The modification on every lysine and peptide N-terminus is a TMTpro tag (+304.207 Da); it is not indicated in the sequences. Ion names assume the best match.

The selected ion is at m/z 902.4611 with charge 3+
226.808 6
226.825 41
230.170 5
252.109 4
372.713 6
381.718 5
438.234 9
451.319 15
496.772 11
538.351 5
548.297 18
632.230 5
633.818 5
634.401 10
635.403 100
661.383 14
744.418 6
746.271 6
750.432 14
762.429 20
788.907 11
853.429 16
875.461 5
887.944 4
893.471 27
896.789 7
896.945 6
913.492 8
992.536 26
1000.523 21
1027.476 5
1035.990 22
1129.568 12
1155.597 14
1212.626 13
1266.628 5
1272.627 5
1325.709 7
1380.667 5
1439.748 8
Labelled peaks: 451.319: y1 +K | 538.351: y2 +S | 635.403: y3 +P | 750.432: y4 +D | 913.492: y5 +Y | 1000.523: y6 +S | 1129.568: y7 +E | 1266.628: y8 +H | 633.818: y8²⁺ | 1380.667: y9 +N | 548.297: b3 +GAD | 661.383: b4 +I | 762.429: b5 +T | 893.471: b6 +M | 992.536: b7 +V | 1155.597: b8 +Y | 1212.626: b9 +G | 1325.709: b10 +I | 1439.748: b11 +N | 788.907: b12²⁺ +H | 853.429: b13²⁺ +E | 896.945: b14²⁺ +S | 1035.990: b16²⁺ +YD | 744.418: b5-H2O | 875.461: b6-H2O | 887.944: b14-H2O²⁺ | 1027.476: b16-NH3²⁺ | 896.789: prec-NH3³⁺ | 252.109: internal-NH
Peptide matches:
- GADITMVYGINHESYDPSK (confidence 65%)
- GADLTMVYGINHESYDPSK (confidence 35%)
I/L variants: identical fragment masses.
Precursor neutral mass: 2704.361 Da

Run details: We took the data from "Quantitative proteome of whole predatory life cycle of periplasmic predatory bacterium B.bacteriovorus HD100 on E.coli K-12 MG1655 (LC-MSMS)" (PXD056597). Organism: Bdellovibrio bacteriovorus HD100. The sample: strain: HD100 and K-12 MG1655; material: cell pellet; genotype: wild type; medium: Ca/HEPES buffer. Protease for the digest: trypsin. Acquired on Orbitrap Fusion Lumos.